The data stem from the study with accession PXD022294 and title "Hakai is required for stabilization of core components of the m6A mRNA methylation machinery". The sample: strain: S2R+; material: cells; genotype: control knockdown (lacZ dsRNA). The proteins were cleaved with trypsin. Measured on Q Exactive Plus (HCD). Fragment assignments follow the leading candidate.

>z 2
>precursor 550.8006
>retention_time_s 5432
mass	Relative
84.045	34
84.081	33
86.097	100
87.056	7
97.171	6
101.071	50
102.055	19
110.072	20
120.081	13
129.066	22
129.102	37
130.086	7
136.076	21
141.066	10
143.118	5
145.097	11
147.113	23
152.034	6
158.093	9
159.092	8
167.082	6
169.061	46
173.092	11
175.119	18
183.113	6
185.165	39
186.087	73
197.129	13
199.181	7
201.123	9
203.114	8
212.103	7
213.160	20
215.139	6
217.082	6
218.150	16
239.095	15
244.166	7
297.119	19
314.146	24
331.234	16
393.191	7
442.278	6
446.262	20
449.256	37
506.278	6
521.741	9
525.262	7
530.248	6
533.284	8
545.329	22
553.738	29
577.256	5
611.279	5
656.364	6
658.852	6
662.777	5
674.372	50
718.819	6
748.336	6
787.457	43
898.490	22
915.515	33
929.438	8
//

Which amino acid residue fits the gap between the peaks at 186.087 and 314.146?
The match is glutamine (Q): gap 128.059, residue mass 128.059.

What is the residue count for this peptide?
10 residues in total.

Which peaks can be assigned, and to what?
imm. E-18 84.045
imm. K-17 84.081
imm. L/I 86.097
imm. Q 101.071
imm. E 102.055
y1-18 129.102
y1-17 130.086
y1 147.113
a2 158.093
b2-17 169.061
b2 186.087
y2-17 201.123
y2 218.150
b3-17 297.119
b3 314.146
y3 331.234
y4 446.262
y8-18(2+) 449.256
y5 545.329
y6-18 656.364
y6 674.372
y7 787.457
y8-17 898.490
y8 915.515

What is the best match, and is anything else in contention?
GQQIEVDLAK
How sure: 0.99
Lower-ranked matches: none in contention

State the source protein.
Isoform B of A-kinase anchor protein 200 (Akap200, Q9VLL3-2), residues 340 to 349 (other genes whose proteins hold it: 1).

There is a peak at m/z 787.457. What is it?
The peak at m/z 787.457 belongs to y7, i.e. the last 7 residues (IEVDLAK), charge 1+.